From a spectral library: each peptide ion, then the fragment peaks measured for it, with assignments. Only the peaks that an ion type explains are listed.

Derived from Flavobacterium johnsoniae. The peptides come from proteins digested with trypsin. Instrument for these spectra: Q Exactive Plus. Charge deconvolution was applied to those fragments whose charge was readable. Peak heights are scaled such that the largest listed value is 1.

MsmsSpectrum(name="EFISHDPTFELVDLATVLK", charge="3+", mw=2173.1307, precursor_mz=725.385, mz_values=[185.164, 201.124, 213.161, 249.122, 259.107, 260.198, 277.117, 340.126, 359.264, 401.202, 460.314, 531.351, 644.435, 711.311, 729.322, 759.460, 858.529, 909.412, 927.416, 971.612, 1185.539, 1203.526], intensity_values=[0.10, 0.09, 0.08, 0.17, 0.04, 0.14, 0.28, 0.09, 0.06, 0.08, 0.17, 0.14, 0.31, 0.14, 0.12, 1.00, 0.63, 0.34, 0.19, 0.24, 0.13, 0.50], annotation=["internal-LV-CO", "internal-IS", "internal-LV", "a2", "b2-H2O", "y2", "b2", "internal-SHD", "y3", "internal-DLAT", "y4", "y5", "y6", "b6-H2O", "b6", "y7", "y8", "b8-H2O", "b8", "y9", "b10-H2O", "b10"])
Probability correct: 99%

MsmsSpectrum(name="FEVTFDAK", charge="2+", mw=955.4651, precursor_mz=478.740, mz_values=[72.081, 74.061, 84.045, 84.081, 102.055, 120.081, 129.102, 130.086, 147.113, 201.123, 218.150, 249.123, 277.119, 333.176, 364.150, 581.292, 680.360, 791.396, 809.405], intensity_values=[0.24, 0.09, 0.06, 0.21, 0.09, 1.00, 0.30, 0.14, 0.12, 0.05, 0.13, 0.35, 0.24, 0.04, 0.05, 0.09, 0.31, 0.03, 0.06], annotation=["imm V", "imm T", "imm E-H2O", "imm K-NH3", "imm E", "imm F", "y1-H2O", "y1-NH3", "y1", "y2-NH3", "y2", "a2", "b2", "y3", "internal-TFD", "y5", "y6", "y7-H2O", "y7"])
Probability correct: 99%

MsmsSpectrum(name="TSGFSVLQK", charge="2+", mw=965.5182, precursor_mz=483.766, mz_values=[72.081, 74.061, 84.081, 86.097, 101.071, 120.081, 129.102, 130.086, 145.061, 147.113, 161.092, 171.075, 189.087, 228.097, 258.145, 388.255, 574.357, 721.421, 778.452, 865.474], intensity_values=[0.32, 0.85, 0.29, 0.71, 0.09, 0.47, 0.40, 0.24, 0.11, 0.43, 1.00, 0.10, 0.56, 0.21, 0.24, 0.25, 0.49, 0.20, 0.64, 0.25], annotation=["imm V", "a1", "imm K-NH3", "imm L/I", "imm Q", "imm F", "y1-H2O", "y1-NH3", "internal-SG", "y1", "a2", "b2-H2O", "b2", "b3-H2O", "y2-NH3", "y3", "y5", "y6", "y7", "y8"])
Probability correct: 99%

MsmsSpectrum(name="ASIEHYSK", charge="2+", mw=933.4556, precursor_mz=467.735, mz_values=[84.081, 86.097, 110.071, 129.103, 130.086, 131.082, 147.113, 159.076, 234.144, 254.151, 379.202, 388.699, 397.209, 432.216, 534.266, 663.313, 776.393], intensity_values=[0.16, 1.00, 0.13, 0.30, 0.14, 0.11, 0.22, 0.19, 0.18, 0.11, 0.10, 0.27, 0.11, 0.36, 0.28, 0.28, 0.26], annotation=["imm K-NH3", "imm L/I", "imm H", "y1-H2O", "y1-NH3", "a2", "y1", "b2", "y2", "b3-H2O", "y3-H2O", "y6++", "y3", "y7++", "y4", "y5", "y6"])
Probability correct: 99%